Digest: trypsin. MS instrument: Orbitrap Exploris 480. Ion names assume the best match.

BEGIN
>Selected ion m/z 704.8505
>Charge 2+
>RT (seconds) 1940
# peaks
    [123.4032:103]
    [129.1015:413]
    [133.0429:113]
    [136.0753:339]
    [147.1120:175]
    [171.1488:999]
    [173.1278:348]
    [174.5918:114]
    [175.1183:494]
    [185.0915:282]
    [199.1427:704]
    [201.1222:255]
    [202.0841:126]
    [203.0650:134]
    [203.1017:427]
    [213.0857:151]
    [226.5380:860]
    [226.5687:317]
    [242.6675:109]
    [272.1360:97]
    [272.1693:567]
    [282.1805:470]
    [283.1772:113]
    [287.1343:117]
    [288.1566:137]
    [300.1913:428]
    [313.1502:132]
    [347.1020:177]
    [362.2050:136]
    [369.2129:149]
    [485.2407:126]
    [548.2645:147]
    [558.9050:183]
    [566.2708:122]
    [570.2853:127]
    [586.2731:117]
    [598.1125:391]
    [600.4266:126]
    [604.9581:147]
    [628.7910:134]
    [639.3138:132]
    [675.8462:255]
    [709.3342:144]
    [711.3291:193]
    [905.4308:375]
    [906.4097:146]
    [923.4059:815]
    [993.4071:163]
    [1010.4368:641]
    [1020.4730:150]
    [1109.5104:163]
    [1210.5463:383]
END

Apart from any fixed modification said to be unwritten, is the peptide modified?
Nope.

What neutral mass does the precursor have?
Neutral mass: 1407.686 Da; formula: (m/z − 1.00728) × 2.

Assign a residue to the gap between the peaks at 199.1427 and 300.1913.
A difference of 101.0486 is observed; it matches threonine (T), residue mass 101.0477.

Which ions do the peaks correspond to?
m/z 147.1120: y1 +K
m/z 362.2050: y3 +NT
m/z 548.2645: y5 +AD
m/z 711.3291: y6 +Y
m/z 923.4059: y8 +PD
m/z 1010.4368: y9 +S
m/z 1109.5104: y10 +V
m/z 1210.5463: y11 +T
m/z 199.1427: b2 +VV
m/z 300.1913: b3 +T
m/z 129.1015: y1-H2O
m/z 993.4071: y9-NH3
m/z 282.1805: b3-H2O
m/z 171.1488: a2
m/z 173.1278: internal VT-CO
m/z 185.0915: internal SP
m/z 201.1222: internal VT
m/z 213.0857: internal PD
m/z 136.0753: immonium Y

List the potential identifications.
  VVTVSPDYADNTK, probability 99%

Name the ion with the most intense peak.
m/z 171.1488 = a2; the first 2 residues (VV), charge 1+, minus CO.

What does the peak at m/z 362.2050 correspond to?
m/z 362.2050: y3, the last 3 residues (NTK), charge 1+.